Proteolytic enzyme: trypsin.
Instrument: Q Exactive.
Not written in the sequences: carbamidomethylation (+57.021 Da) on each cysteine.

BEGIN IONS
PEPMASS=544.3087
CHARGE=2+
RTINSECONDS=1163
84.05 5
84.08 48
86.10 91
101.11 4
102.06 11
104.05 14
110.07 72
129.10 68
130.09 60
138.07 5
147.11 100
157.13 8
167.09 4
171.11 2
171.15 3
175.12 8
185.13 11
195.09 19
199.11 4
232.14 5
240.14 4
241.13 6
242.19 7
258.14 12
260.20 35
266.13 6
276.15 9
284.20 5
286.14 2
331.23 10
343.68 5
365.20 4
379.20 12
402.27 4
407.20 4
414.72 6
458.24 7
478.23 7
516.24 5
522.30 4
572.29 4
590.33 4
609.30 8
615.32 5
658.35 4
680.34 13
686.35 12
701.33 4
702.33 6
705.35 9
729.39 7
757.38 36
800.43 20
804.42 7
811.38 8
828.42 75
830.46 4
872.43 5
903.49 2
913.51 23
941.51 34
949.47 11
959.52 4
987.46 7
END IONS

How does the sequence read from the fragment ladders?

The precursor ion (m/z 544.3087, charge 2+) has a neutral mass of 1086.603 Da.

y series | from C-terminus | start H2O + H+ (19.018):
y1 147.11: +128.09 = K
y2 260.20: +113.09 = L/I
y3 331.23: +71.03 = A
y4 402.27: +71.04 = A
y ion 830.46: +428.19 = an unresolved gap
Remainder from the last y ion to MH+: 257.15 = possibly E + K, or R + T (order not shown)

b series, read from the N-terminus, beginning at a proton (1.007):
b ion 516.24: +515.23 = an unresolved gap
b ion 615.32: +99.08 = V
b ion 686.35: +71.03 = A
b ion 757.38: +71.03 = A
b ion 828.42: +71.04 = A
b ion 941.51: +113.09 = L/I
Gap between the last b ion and the whole peptide (MH+, less water): 128.09 = K

Between the cleavages of b 516.24 and y 830.46, by the precursor mass: 258.08 = maybe E + E

Reading, N- to C-terminus: <gap 257.15><gap 258.08>VAAALK (unresolved stretches are given as masses). Mass does not tell L from I, so L stands for either.

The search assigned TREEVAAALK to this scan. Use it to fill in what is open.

Gap 257.15 -> TR (257.149)
Gap 258.08 -> EE (258.085)
The whole peptide comes to 1086.603 Da, against 1086.603 measured.

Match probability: 99%
Ions assigned:
| m/z | ion |
|---|---|
| 147.11 | y1 |
| 260.20 | y2 |
| 331.23 | y3 |
| 402.27 | y4 |
| 830.46 | y8 |
| 516.24 | b4 |
| 615.32 | b5 |
| 686.35 | b6 |
| 343.68 | b6++ |
| 757.38 | b7 |
| 379.20 | b7++ |
| 828.42 | b8 |
| 414.72 | b8++ |
| 941.51 | b9 |
| 129.10 | y1-H2O |
| 130.09 | y1-NH3 |
| 242.19 | y2-H2O |
| 241.13 | b2-NH3 |
| 658.35 | a6 |
| 729.39 | a7 |
| 800.43 | a8 |
| 913.51 | a9 |
| 157.13 | int AL-CO |
| 171.11 | int VA |
| 185.13 | int AL |
| 84.05 | Imm-E-H2O |
| 84.08 | Imm-K-NH3 |
| 86.10 | Imm-L/I |
| 101.11 | Imm-K |
| 102.06 | Imm-E |
Another precursor seems to contribute: HGATLEAMEK [z=2] - b2 195.09, b3 266.13, y2 276.15, y3 407.20, y4 478.23, b6 609.30, b7 680.34, b8 811.38, y9 949.47